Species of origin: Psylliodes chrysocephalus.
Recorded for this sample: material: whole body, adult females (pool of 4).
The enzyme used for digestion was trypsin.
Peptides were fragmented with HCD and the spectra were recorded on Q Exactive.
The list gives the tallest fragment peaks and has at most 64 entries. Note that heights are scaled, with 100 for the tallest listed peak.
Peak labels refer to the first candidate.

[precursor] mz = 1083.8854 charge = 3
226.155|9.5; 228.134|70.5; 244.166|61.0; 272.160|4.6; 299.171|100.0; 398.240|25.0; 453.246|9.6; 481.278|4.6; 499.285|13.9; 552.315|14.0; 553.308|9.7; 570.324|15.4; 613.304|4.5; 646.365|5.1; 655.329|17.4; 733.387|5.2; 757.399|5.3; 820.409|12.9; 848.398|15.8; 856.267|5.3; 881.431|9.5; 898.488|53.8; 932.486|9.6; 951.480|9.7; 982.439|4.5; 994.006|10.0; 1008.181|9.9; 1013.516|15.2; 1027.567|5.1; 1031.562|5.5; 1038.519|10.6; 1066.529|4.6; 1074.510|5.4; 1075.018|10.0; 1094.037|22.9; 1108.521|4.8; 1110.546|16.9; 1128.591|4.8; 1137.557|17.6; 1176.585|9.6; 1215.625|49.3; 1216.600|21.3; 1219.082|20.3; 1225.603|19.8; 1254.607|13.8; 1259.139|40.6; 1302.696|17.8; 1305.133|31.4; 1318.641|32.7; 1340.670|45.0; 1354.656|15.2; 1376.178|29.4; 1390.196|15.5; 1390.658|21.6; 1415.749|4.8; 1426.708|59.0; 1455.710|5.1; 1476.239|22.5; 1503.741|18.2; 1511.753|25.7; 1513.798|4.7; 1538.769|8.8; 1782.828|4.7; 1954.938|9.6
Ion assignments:
226.155,y2-H2O
228.134,b2
244.166,y2
272.160,int AVT
299.171,b3
398.240,b4
481.278,b5-H2O
499.285,b5
552.315,b6-H2O
553.308,b6-NH3
570.324,b6
613.304,y11^2+
655.329,int PVLTED
733.387,b7
820.409,b8
898.488,y8
932.486,y16^2+
1008.181,y28^3+
1013.516,y9
1038.519,y18^2+
1110.546,y20^2+
1176.585,b22^2+
1215.625,y22^2+
1216.600,b23-NH3^2+
1225.603,y11
1259.139,y23^2+
1340.670,y24^2+
1376.178,y25^2+
1426.708,y26^2+
1476.239,y27^2+
1503.741,b28^2+
1511.753,y28^2+
Proposed peptide: NIAVTAYSPLGSPDRPWAKPDDPVLTEDPK
Est. probability: 90%
Chemical formula: C146H225N37O47
Precursor mass error: -0.3 ppm
Backbone bonds with an ion: 14 of 29
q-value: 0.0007
Protein match: NADP-dependent oxidoreductase domain-containing protein (PSYICH_LOCUS1266, A0A9P0CCY1)
Stretches of unproven order: N1-I2, P9-L10, G11-S12, P13-D14, R15-K19, P20-D21, P23-D28, P29-K30